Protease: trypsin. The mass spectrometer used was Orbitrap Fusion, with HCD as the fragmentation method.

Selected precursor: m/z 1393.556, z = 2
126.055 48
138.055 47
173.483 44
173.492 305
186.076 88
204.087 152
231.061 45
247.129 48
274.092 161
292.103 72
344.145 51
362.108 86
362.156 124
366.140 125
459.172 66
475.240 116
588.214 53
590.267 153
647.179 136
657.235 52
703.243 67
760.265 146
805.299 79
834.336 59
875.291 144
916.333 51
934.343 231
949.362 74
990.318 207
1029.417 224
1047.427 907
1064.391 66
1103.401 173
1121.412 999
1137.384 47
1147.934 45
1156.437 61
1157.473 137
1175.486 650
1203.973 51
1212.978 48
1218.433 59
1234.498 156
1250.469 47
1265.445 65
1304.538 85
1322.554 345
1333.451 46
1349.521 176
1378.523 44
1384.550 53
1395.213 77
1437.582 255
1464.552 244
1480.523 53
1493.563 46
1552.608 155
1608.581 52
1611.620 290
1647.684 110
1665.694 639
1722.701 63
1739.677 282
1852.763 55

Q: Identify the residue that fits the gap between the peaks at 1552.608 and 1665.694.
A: Measured gap 113.086 versus residue mass 113.084: a match to leucine or isoleucine (L/I).

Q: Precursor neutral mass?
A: By the relation M = (m/z − 1.00728) × 2, M is 2785.097 Da.

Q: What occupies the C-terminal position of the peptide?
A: The residue is leucine or isoleucine (L/I).

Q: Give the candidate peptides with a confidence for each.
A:
#1 TFGPGDDDEIQFDDIGDDDEDIDDI, 99%

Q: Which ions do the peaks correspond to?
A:
| m/z | ion |
|---|---|
| 1121.412 | y10 |
| 1047.427 | b10 |
| 1175.486 | b11 |
| 1665.694 | b15 |
| 1322.554 | b12 |
| 1611.620 | y14 |
| 1739.677 | y15 |
| 1437.582 | b13 |
| 1464.552 | y13 |
| 934.343 | b9 |
| 1029.417 | b10-H2O |
| 1349.521 | y12 |
| 1103.401 | y10-H2O |
| 1234.498 | y11 |
| 1552.608 | b14 |
| 590.267 | y5 |
| 1157.473 | b11-H2O |
| 362.156 | y3 |
| 475.240 | y4 |
| 1647.684 | b15-H2O |
| 1304.538 | b12-H2O |
| 805.299 | b8 |
| 949.362 | y8 |
| 459.172 | int DIDD |
| 1064.391 | y9 |
| 1722.701 | b16 |
| 834.336 | y7 |
| 1852.763 | y16 |
| 1384.550 | precursor-H2O^2+ |
| 916.333 | b9-H2O |
| 344.145 | y3-H2O |
| 247.129 | y2 |
| 231.061 | int DD |